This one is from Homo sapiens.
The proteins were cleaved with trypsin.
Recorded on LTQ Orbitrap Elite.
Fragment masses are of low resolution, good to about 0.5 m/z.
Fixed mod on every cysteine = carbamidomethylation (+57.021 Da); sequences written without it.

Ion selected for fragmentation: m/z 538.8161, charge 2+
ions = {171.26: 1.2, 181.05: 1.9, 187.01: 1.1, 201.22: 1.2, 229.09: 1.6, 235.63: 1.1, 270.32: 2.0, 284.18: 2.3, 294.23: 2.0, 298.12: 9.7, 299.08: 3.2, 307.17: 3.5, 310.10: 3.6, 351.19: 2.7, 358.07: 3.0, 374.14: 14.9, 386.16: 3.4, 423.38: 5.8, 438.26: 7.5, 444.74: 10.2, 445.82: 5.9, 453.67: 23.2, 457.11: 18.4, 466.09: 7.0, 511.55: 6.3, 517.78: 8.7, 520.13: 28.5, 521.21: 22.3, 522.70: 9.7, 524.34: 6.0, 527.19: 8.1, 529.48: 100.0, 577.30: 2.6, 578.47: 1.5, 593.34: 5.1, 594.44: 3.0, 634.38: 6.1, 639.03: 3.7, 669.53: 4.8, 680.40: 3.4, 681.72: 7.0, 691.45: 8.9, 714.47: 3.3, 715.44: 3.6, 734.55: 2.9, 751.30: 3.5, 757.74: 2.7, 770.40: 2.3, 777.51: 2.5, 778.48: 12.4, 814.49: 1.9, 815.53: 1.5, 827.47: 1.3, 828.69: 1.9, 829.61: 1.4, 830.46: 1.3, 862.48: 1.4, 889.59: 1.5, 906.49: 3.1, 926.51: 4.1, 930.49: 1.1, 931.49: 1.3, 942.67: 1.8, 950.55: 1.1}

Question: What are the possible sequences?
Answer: GLQSGVDIGVK[+4.0251] (very high, 99%)

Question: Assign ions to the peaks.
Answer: 529.48 precursor-H2O^2 | 453.67 y9^2 | 778.48 y8 | 444.74 y9-H2O^2 | 691.45 y7 | 634.38 y6 | 524.34 b6-H2O | 926.51 b10 | 307.17 y3 | 386.16 b4 | 906.49 y9 | 770.40 b8

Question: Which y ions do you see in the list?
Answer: y3, y6, y7, y8 and y9.